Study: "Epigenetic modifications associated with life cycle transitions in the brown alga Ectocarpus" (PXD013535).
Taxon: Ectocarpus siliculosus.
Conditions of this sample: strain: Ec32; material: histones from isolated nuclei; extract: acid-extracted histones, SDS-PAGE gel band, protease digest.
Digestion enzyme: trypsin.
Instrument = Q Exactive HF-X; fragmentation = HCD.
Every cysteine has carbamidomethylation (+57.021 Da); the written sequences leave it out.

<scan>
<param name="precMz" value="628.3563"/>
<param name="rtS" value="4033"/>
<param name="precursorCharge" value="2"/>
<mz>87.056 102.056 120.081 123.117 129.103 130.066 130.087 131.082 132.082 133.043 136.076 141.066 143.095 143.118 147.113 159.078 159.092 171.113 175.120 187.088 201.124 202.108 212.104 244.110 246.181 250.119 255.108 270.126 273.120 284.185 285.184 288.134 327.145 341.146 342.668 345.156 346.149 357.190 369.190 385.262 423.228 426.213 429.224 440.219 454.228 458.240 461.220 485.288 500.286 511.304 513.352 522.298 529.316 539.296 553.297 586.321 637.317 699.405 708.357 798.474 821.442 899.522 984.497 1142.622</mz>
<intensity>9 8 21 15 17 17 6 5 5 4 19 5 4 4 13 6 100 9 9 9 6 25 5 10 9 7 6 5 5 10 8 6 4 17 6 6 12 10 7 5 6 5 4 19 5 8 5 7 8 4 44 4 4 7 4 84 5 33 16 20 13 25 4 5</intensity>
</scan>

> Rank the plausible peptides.
LGWTVIPNEVK
Certainty: 99%
Close rivals: none close

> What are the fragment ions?
Imm-N = 87.056, Imm-E = 102.056, y1-H2O+ = 129.103, y1-NH3+ = 130.087, a2+ = 143.118, y1+ = 147.113, Imm-W = 159.092, b2+ = 171.113, int(TV) = 201.124, int(PN) = 212.104, int(GW) = 244.110, y2+ = 246.181, int(WT-H2O) = 270.126, int(WT) = 288.134, int(GWT-H2O) = 327.145, int(PNE) = 341.146, int(GWT) = 345.156, b3+ = 357.190, int(IPNE) = 454.228, b4+ = 458.240, int(WTVI) = 500.286, b5-H2O+ = 539.296, y5+ = 586.321, y6+ = 699.405, y7+ = 798.474, y8+ = 899.522, y10+ = 1142.622

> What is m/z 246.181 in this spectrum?
Assignment for m/z 246.181: y2+, i.e. the last 2 residues (VK), charge 1+.

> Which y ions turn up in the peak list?
y1, y2, y5, y6, y7, y8 and y10.

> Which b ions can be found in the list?
b2, b3 and b4.

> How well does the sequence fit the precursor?
+0.7 ppm, based on a calculated m/z of 628.3559.